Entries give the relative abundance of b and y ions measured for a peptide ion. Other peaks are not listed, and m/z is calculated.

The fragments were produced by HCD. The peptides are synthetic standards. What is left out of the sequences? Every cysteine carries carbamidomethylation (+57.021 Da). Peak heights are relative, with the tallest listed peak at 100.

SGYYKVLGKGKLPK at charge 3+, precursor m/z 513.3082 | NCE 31
x = 615.9003 | i = 100 | annotation = y11^2
x = 244.1656 | i = 61 | annotation = y2
x = 697.4319 | i = 50 | annotation = y12^2
x = 534.3686 | i = 45 | annotation = y10^2
x = 542.3661 | i = 38 | annotation = y5
x = 647.8795 | i = 33 | annotation = b12^2
x = 725.9427 | i = 32 | annotation = y13^2
x = 308.1241 | i = 31 | annotation = b3
x = 145.0608 | i = 28 | annotation = b2
x = 727.4825 | i = 28 | annotation = y7
x = 364.2449 | i = 17 | annotation = y7^2
x = 470.3211 | i = 15 | annotation = y9^2
x = 840.5665 | i = 13 | annotation = y8
x = 147.1128 | i = 12 | annotation = y1
x = 357.2496 | i = 11 | annotation = y3
x = 420.7869 | i = 11 | annotation = y8^2
x = 591.3375 | i = 10 | annotation = b11^2
x = 811.4349 | i = 9 | annotation = b7
x = 939.6349 | i = 8 | annotation = y9
x = 271.6867 | i = 7 | annotation = y5^2
x = 335.7342 | i = 7 | annotation = y6^2
x = 471.1874 | i = 7 | annotation = b4
x = 599.2824 | i = 6 | annotation = b5
x = 696.4059 | i = 6 | annotation = b13^2
x = 670.4610 | i = 5 | annotation = y6
x = 868.4564 | i = 5 | annotation = b8
x = 300.1448 | i = 2 | annotation = b5^2
x = 349.6790 | i = 2 | annotation = b6^2
x = 527.2900 | i = 2 | annotation = b10^2
x = 498.7793 | i = 1 | annotation = b9^2
x = 1067.7300 | i = 1 | annotation = y10

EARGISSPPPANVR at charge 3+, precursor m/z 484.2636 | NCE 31
x = 556.3202 | i = 100 | annotation = y5
x = 653.3729 | i = 89 | annotation = y6
x = 701.3577 | i = 74 | annotation = b7
x = 375.7165 | i = 38 | annotation = y7^2
x = 327.1901 | i = 36 | annotation = y6^2
x = 750.4257 | i = 11 | annotation = y7
x = 278.6637 | i = 7 | annotation = y5^2
x = 614.3256 | i = 7 | annotation = b6
x = 399.7089 | i = 5 | annotation = b8^2
x = 527.2936 | i = 5 | annotation = b5
x = 459.2674 | i = 4 | annotation = y4
x = 175.1190 | i = 3 | annotation = y1
x = 351.1825 | i = 2 | annotation = b7^2
x = 357.1881 | i = 2 | annotation = b3
x = 448.2352 | i = 2 | annotation = b9^2
x = 388.2303 | i = 1 | annotation = y3
x = 798.4105 | i = 1 | annotation = b8

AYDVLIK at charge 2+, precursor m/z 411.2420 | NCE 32
x = 587.3763 | i = 100 | annotation = y5
x = 260.1969 | i = 68 | annotation = y2
x = 147.1128 | i = 46 | annotation = y1
x = 373.2809 | i = 34 | annotation = y3
x = 750.4396 | i = 30 | annotation = y6
x = 472.3493 | i = 26 | annotation = y4
x = 350.1347 | i = 18 | annotation = b3
x = 235.1077 | i = 15 | annotation = b2
x = 375.7234 | i = 2 | annotation = y6^2
x = 449.2031 | i = 2 | annotation = b4

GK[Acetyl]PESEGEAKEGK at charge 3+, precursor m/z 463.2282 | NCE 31
x = 580.7751 | i = 100 | annotation = y11^2
x = 934.4476 | i = 44 | annotation = y9
x = 228.1343 | i = 41 | annotation = b2
x = 718.3730 | i = 17 | annotation = y7
x = 1063.4902 | i = 16 | annotation = y10
x = 204.1343 | i = 12 | annotation = y2
x = 467.7274 | i = 7 | annotation = y9^2
x = 847.4156 | i = 7 | annotation = y8
x = 333.1768 | i = 6 | annotation = y3
x = 461.2718 | i = 6 | annotation = y4
x = 147.1128 | i = 3 | annotation = y1
x = 532.2487 | i = 3 | annotation = y10^2
x = 266.6581 | i = 2 | annotation = y5^2
x = 359.6901 | i = 2 | annotation = y7^2
x = 661.3515 | i = 2 | annotation = y6

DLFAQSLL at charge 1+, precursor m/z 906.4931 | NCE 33
x = 376.1867 | i = 100 | annotation = b3
x = 229.1183 | i = 63 | annotation = b2
x = 447.2238 | i = 42 | annotation = b4
x = 662.3144 | i = 10 | annotation = b6
x = 245.1860 | i = 6 | annotation = y2
x = 460.2766 | i = 6 | annotation = y4
x = 575.2824 | i = 6 | annotation = b5
x = 132.1019 | i = 3 | annotation = y1
x = 332.2180 | i = 3 | annotation = y3

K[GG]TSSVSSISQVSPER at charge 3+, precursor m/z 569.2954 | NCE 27
x = 488.2463 | i = 100 | annotation = y4
x = 587.3148 | i = 74 | annotation = y5
x = 802.4053 | i = 73 | annotation = y7
x = 791.3893 | i = 44 | annotation = b7
x = 715.3734 | i = 34 | annotation = y6
x = 401.2143 | i = 24 | annotation = y3
x = 904.4734 | i = 17 | annotation = b8
x = 496.2564 | i = 14 | annotation = b9^2
x = 617.3253 | i = 14 | annotation = b5
x = 704.3574 | i = 10 | annotation = b6
x = 401.7063 | i = 8 | annotation = y7^2
x = 1119.5641 | i = 8 | annotation = b10
x = 560.2856 | i = 7 | annotation = b10^2
x = 175.1190 | i = 5 | annotation = y1
x = 991.5055 | i = 5 | annotation = b9
x = 452.7404 | i = 4 | annotation = b8^2
x = 518.2569 | i = 4 | annotation = b4
x = 609.8199 | i = 4 | annotation = b11^2
x = 915.4894 | i = 4 | annotation = y8
x = 344.1928 | i = 3 | annotation = b2
x = 201.1108 | i = 2 | annotation = y3^2
x = 244.6268 | i = 2 | annotation = y4^2
x = 309.1663 | i = 2 | annotation = b5^2
x = 358.1903 | i = 2 | annotation = y6^2
x = 396.1983 | i = 2 | annotation = b7^2
x = 431.2249 | i = 2 | annotation = b3
x = 458.2484 | i = 2 | annotation = y8^2
x = 545.2804 | i = 2 | annotation = y10^2
x = 653.3359 | i = 2 | annotation = b12^2
x = 1002.5214 | i = 2 | annotation = y9
x = 352.6823 | i = 1 | annotation = b6^2

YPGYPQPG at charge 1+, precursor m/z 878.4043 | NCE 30
x = 398.2034 | i = 100 | annotation = y4
x = 318.1448 | i = 79 | annotation = b3
x = 706.3195 | i = 65 | annotation = b6
x = 481.2082 | i = 55 | annotation = b4
x = 173.0921 | i = 41 | annotation = y2
x = 715.3409 | i = 26 | annotation = y7
x = 261.1234 | i = 15 | annotation = b2
x = 561.2667 | i = 11 | annotation = y5
x = 578.2609 | i = 8 | annotation = b5
x = 301.1506 | i = 5 | annotation = y3

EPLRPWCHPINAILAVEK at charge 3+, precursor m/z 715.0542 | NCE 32
x = 736.3668 | i = 100 | annotation = b12^2
x = 147.1128 | i = 94 | annotation = y1
x = 1076.5094 | i = 88 | annotation = b8
x = 792.9088 | i = 71 | annotation = b13^2
x = 534.3266 | i = 53 | annotation = y10^2
x = 700.8483 | i = 53 | annotation = b11^2
x = 857.5091 | i = 53 | annotation = y8
x = 884.9694 | i = 53 | annotation = b15^2
x = 849.4509 | i = 47 | annotation = b14^2
x = 1067.6459 | i = 47 | annotation = y10
x = 276.1554 | i = 41 | annotation = y2
x = 538.7584 | i = 35 | annotation = b8^2
x = 559.3450 | i = 29 | annotation = y5
x = 779.4199 | i = 29 | annotation = b6
x = 939.4506 | i = 29 | annotation = b7
x = 446.2609 | i = 24 | annotation = y4
x = 643.8268 | i = 24 | annotation = b10^2
x = 682.8714 | i = 24 | annotation = y12^2
x = 227.1026 | i = 18 | annotation = b2
x = 375.2238 | i = 18 | annotation = y3
x = 587.2847 | i = 18 | annotation = b9^2
x = 824.4374 | i = 18 | annotation = y14^2
x = 934.5036 | i = 18 | annotation = b16^2
x = 970.5931 | i = 18 | annotation = y9
x = 496.2878 | i = 12 | annotation = b4
x = 672.4291 | i = 12 | annotation = y6
x = 743.4662 | i = 12 | annotation = y7

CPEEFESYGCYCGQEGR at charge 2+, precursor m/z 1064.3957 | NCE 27
x = 1086.4092 | i = 100 | annotation = y9
x = 1336.5045 | i = 87 | annotation = y11
x = 1249.4724 | i = 53 | annotation = y10
x = 1612.6155 | i = 53 | annotation = y13
x = 516.1759 | i = 44 | annotation = b4
x = 387.1333 | i = 40 | annotation = b3
x = 792.2869 | i = 40 | annotation = b6
x = 1465.5471 | i = 39 | annotation = y12
x = 546.2631 | i = 28 | annotation = y5
x = 706.2937 | i = 26 | annotation = y6
x = 984.3804 | i = 26 | annotation = y16^2
x = 663.2443 | i = 25 | annotation = b5
x = 869.3571 | i = 25 | annotation = y7
x = 1029.3877 | i = 21 | annotation = y8
x = 232.1404 | i = 16 | annotation = y2
x = 258.0907 | i = 16 | annotation = b2
x = 1741.6581 | i = 16 | annotation = y14
x = 361.1830 | i = 13 | annotation = y3
x = 879.3189 | i = 12 | annotation = b7
x = 1042.3822 | i = 6 | annotation = b8
x = 175.1190 | i = 3 | annotation = y1

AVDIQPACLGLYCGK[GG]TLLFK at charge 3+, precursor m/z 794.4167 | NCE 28
x = 927.9839 | i = 100 | annotation = y15^2
x = 286.1397 | i = 53 | annotation = b3
x = 399.2238 | i = 16 | annotation = b4
x = 171.1128 | i = 15 | annotation = b2
x = 1243.6504 | i = 11 | annotation = y9
x = 992.0132 | i = 10 | annotation = y16^2
x = 1080.5870 | i = 10 | annotation = y8
x = 1413.7559 | i = 10 | annotation = y11
x = 294.1812 | i = 9 | annotation = y2
x = 527.2824 | i = 7 | annotation = b5
x = 1106.0687 | i = 7 | annotation = y18^2
x = 843.9390 | i = 6 | annotation = y13^2
x = 920.5564 | i = 6 | annotation = y7
x = 407.2653 | i = 5 | annotation = y3
x = 621.3970 | i = 4 | annotation = y5
x = 879.4575 | i = 4 | annotation = y14^2
x = 147.1128 | i = 3 | annotation = y1
x = 707.3816 | i = 3 | annotation = y11^2
x = 763.9236 | i = 3 | annotation = y12^2
x = 1356.7344 | i = 3 | annotation = y10
x = 1526.8400 | i = 3 | annotation = y12
x = 520.3494 | i = 2 | annotation = y4
x = 540.7972 | i = 2 | annotation = y8^2
x = 1048.5552 | i = 2 | annotation = y17^2
x = 1854.9604 | i = 2 | annotation = y15
x = 863.5349 | i = 1 | annotation = y6
x = 968.4870 | i = 1 | annotation = b9
x = 1686.8706 | i = 1 | annotation = y13

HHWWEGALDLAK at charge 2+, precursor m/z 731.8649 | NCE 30
x = 275.1251 | i = 100 | annotation = b2
x = 1188.6047 | i = 81 | annotation = y10
x = 663.3355 | i = 60 | annotation = y11^2
x = 1002.5255 | i = 45 | annotation = y9
x = 566.7516 | i = 32 | annotation = b9^2
x = 1132.4958 | i = 25 | annotation = b9
x = 147.1128 | i = 21 | annotation = y1
x = 218.1499 | i = 21 | annotation = y2
x = 687.4036 | i = 18 | annotation = y7
x = 331.2340 | i = 17 | annotation = y3
x = 816.4462 | i = 16 | annotation = y8
x = 461.2044 | i = 15 | annotation = b3
x = 446.2609 | i = 12 | annotation = y4
x = 904.3849 | i = 9 | annotation = b7
x = 452.6961 | i = 8 | annotation = b7^2
x = 776.3263 | i = 8 | annotation = b5
x = 1245.5800 | i = 7 | annotation = b10
x = 1316.6171 | i = 7 | annotation = b11
x = 1325.6637 | i = 7 | annotation = y11
x = 559.3450 | i = 6 | annotation = y5
x = 647.2838 | i = 5 | annotation = b4
x = 1017.4689 | i = 5 | annotation = b8
x = 509.2381 | i = 3 | annotation = b8^2
x = 623.2936 | i = 3 | annotation = b10^2
x = 630.3821 | i = 3 | annotation = y6
x = 417.1775 | i = 2 | annotation = b6^2
x = 833.3478 | i = 2 | annotation = b6

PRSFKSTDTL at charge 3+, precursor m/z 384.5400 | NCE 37
x = 132.1019 | i = 100 | annotation = y1
x = 488.2616 | i = 86 | annotation = b4
x = 616.3566 | i = 65 | annotation = b5
x = 254.1611 | i = 45 | annotation = b2
x = 341.1932 | i = 31 | annotation = b3
x = 308.6819 | i = 21 | annotation = b5^2
x = 352.1979 | i = 14 | annotation = b6^2
x = 703.3886 | i = 13 | annotation = b6
x = 402.7218 | i = 12 | annotation = b7^2
x = 233.1496 | i = 11 | annotation = y2
x = 804.4363 | i = 9 | annotation = b7
x = 919.4632 | i = 8 | annotation = b8